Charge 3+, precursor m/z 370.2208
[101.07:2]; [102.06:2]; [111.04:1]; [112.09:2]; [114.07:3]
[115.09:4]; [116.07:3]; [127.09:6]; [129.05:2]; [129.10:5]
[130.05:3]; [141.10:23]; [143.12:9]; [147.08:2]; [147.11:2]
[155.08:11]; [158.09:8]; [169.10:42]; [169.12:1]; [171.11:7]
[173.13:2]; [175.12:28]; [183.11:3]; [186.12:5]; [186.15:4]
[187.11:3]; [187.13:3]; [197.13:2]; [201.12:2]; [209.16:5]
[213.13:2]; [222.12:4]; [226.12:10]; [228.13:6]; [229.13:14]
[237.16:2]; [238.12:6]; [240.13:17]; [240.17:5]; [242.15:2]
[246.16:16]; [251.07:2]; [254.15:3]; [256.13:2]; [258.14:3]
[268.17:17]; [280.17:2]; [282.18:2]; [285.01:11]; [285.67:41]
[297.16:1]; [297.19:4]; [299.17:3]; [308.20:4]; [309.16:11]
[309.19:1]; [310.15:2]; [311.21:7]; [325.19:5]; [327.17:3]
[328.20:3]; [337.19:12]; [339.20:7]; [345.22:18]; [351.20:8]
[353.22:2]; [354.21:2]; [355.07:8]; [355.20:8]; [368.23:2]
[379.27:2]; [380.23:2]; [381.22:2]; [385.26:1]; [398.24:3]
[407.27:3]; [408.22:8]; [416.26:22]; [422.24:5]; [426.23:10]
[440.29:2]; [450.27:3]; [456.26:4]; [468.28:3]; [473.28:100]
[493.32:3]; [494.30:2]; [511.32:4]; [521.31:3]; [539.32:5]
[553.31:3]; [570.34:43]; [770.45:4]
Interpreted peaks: {"175.12": "y1", "246.16": "y2", "345.22": "y3", "416.26": "y4", "473.28": "y5", "570.34": "y6", "285.67": "y6^2", "770.45": "y8", "169.10": "b2", "240.13": "b3", "339.20": "b4", "426.23": "b5", "539.32": "b6", "158.09": "y1-NH3", "229.13": "y2-NH3", "328.20": "y3-NH3", "456.26": "y5-NH3", "553.31": "y6-NH3", "222.12": "b3-H2O", "408.22": "b5-H2O", "521.31": "b6-H2O", "141.10": "a2", "311.21": "a4", "398.24": "a5", "511.32": "a6", "127.09": "internal-PG-CO", "143.12": "internal-AV-CO", "155.08": "internal-PG", "171.11": "internal-AV", "173.13": "internal-SL-CO", "183.11": "internal-SL-H2O", "187.11": "internal-VS", "201.12": "internal-SL", "226.12": "internal-PGA", "228.13": "internal-GAV", "242.15": "internal-AVA", "258.14": "internal-AVS", "268.17": "internal-PAV", "299.17": "internal-GAVA", "325.19": "internal-PGAV", "355.20": "internal-PAVS", "468.28": "internal-PAVSL", "112.09": "imm(R-NH3)"}
First choice: APAVSLPGAVAR
Conf.: 0.99
Modifications: none | Chemical formula: C49H85N15O14 | Monoisotopic mass: 1107.6400 Da | Matched intensity: 76% | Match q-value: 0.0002 | From protein: Antifreeze protein (D9Q98_007846, A0A9D4THN4) | Protein positions: 101-112 | Observed mass: 1107.641 Da | Residues the ladder does not order: A1-P2

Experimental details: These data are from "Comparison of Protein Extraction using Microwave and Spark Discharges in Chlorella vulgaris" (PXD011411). The sample derives from Chlorella vulgaris. Sample details: material: whole cells; treatment: spark discharge; extract: pellet; time: directly processed. The peptides come from proteins digested with trypsin. Fragmentation was carried out by HCD, with Q Exactive as the instrument.